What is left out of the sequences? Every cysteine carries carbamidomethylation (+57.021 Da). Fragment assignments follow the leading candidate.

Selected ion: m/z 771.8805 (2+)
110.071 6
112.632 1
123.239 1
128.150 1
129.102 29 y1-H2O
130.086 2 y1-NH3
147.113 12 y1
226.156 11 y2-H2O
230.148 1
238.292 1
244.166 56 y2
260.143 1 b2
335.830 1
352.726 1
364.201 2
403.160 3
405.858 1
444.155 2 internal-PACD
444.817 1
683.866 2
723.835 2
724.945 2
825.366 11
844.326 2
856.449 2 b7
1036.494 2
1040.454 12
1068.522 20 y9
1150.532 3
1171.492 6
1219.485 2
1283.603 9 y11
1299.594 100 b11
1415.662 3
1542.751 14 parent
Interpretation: KMSQPQRPACDPK
Confidence: 90%
Lower-ranked matches: none close
Modified residues: only the fixed ones | Molecular formula: C63H107N21O20S2 | Theoretical neutral mass: 1541.7443 Da | Precursor error: +1.4 ppm | Intensity explained: 79% | Backbone bonds with an ion: 5 of 12 | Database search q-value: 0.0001

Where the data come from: The origin of the sample is Schistosoma mansoni. Experimental condition: material: esophageal fragment; time: adult, 45 days after mouse infection. Digestion was done with trypsin.